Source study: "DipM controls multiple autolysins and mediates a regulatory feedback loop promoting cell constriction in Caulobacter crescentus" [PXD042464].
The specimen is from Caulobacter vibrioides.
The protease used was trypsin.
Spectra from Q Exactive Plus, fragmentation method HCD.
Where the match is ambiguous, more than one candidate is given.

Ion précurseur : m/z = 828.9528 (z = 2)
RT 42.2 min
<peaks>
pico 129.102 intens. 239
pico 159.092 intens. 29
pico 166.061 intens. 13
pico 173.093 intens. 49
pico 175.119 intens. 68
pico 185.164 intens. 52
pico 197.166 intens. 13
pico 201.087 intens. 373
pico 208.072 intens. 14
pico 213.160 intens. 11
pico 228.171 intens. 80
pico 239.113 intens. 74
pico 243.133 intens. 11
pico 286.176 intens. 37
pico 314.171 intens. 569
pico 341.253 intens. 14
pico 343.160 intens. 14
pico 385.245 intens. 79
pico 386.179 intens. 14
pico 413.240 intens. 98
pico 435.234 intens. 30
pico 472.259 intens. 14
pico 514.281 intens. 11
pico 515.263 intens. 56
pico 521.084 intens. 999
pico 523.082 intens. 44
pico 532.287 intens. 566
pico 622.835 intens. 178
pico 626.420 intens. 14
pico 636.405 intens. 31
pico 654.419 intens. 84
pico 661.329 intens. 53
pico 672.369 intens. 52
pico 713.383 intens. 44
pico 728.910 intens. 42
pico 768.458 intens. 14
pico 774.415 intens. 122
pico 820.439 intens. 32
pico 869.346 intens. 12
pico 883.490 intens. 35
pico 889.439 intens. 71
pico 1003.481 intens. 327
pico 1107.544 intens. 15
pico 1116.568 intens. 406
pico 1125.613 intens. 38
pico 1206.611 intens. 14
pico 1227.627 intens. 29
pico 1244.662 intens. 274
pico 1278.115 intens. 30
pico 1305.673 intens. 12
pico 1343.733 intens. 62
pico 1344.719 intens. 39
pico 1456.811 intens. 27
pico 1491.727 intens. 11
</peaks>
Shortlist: {"AELVKLNDLEPPYR": "near certain, 99%"}
Modified residues: none; Formula: C75H121N19O23; Mass error: +1.7 ppm; Share of listed intensity explained: 71%; Cleavages seen: 11 of 13; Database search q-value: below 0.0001; From protein: Cell division protein DipM (dipM, A0A0H3C9Q9); Position in protein: 143-156; Organism: Caulobacter vibrioides
Annotation: a2 173.093 | y1 175.119 | int LV-CO 185.164 | b2 201.087 | int LV 213.160 | int VK 228.171 | int EL 243.133 | a3 286.176 | b3 314.171 | int LVK 341.253 | int LND 343.160 | a4 385.245 | b4 413.240 | y3 435.234 | y4-NH3 515.263 | y4 532.287 | y10²⁺ 622.835 | a6 626.420 | b6-H2O 636.405 | b6 654.419 | y5 661.329 | y11²⁺ 672.369 | y12²⁺ 728.910 | b7 768.458 | y6 774.415 | precursor-NH3²⁺ 820.439 | b8 883.490 | y7 889.439 | y8 1003.481 | y9 1116.568 | b10 1125.613 | y10-NH3 1227.627 | y10 1244.662 | y11 1343.733 | y12 1456.811